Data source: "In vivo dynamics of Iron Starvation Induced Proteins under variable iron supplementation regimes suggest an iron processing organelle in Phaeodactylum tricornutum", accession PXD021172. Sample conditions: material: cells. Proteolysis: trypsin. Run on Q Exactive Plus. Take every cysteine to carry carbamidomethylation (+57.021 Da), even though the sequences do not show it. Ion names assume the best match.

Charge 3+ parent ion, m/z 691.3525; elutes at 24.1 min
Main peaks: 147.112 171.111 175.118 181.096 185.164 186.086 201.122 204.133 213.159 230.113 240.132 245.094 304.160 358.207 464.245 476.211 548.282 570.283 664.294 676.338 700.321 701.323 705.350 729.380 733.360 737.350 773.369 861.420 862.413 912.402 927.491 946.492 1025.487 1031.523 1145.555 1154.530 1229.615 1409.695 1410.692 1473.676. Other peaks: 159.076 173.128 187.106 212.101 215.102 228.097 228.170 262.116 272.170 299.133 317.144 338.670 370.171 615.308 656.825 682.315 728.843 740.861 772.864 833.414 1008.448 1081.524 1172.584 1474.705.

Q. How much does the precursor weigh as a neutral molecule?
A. (m/z − 1.00728) × 3 = 2071.036 Da.

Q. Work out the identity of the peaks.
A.
147.112: y1
212.101: int. TGA-H2O
230.113: int. TGA
338.670: b5^2
358.207: y3
370.171: int. GNPT
464.245: y9^2
548.282: b4
570.283: int. PTGADK
676.338: b5
729.380: y7
733.360: b6
861.420: b7
927.491: y9
1031.523: b9
1081.524: y11-NH3
1145.555: b10

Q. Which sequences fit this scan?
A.
  RDYLQGQIGNPTGADKPNK (secure, 99%)

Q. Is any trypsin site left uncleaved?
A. It contains 1, located after R1.

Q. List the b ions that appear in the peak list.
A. b4, b5, b6, b7, b9 and b10.